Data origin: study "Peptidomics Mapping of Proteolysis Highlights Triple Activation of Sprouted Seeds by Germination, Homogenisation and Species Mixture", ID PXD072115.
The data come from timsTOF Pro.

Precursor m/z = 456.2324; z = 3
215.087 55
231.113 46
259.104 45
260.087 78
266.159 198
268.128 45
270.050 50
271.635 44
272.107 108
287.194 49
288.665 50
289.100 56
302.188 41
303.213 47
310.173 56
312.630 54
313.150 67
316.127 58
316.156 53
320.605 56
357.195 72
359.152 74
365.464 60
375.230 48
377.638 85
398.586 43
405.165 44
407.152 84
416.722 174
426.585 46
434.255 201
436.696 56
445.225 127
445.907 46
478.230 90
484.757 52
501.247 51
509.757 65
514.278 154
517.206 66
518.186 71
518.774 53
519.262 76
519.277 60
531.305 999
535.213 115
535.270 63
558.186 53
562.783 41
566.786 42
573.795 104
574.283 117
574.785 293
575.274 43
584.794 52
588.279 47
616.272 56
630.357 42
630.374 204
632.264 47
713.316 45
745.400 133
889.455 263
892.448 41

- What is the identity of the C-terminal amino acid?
  Arginine, written R.

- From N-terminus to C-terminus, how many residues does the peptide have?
  The peptide is 12 residues long.

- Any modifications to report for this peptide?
  No reportable modification.

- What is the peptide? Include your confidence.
  * TTQFGSDVPMKR	confident, 99%

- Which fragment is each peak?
  y4 (531.305); y8 (889.455); y5 (630.374); y3 (434.255); y4²⁺ (266.159); y7²⁺ (416.722); y4-NH3 (514.278); y6 (745.400); y8²⁺ (445.225); y10-NH3²⁺ (574.283); y10-H2O²⁺ (573.795); b4 (478.230); internal-FGSD (407.152); internal-GSD (260.087); internal-PMK (357.195); b3-H2O (313.150); y9-H2O²⁺ (509.757); y9²⁺ iso1 (519.277); y9²⁺ (518.774); y2 (303.213); b11-NH3²⁺ (588.279)

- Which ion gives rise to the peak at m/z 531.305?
  The signal at m/z 531.305 is annotated y4: the last 4 residues (PMKR), charge 1+.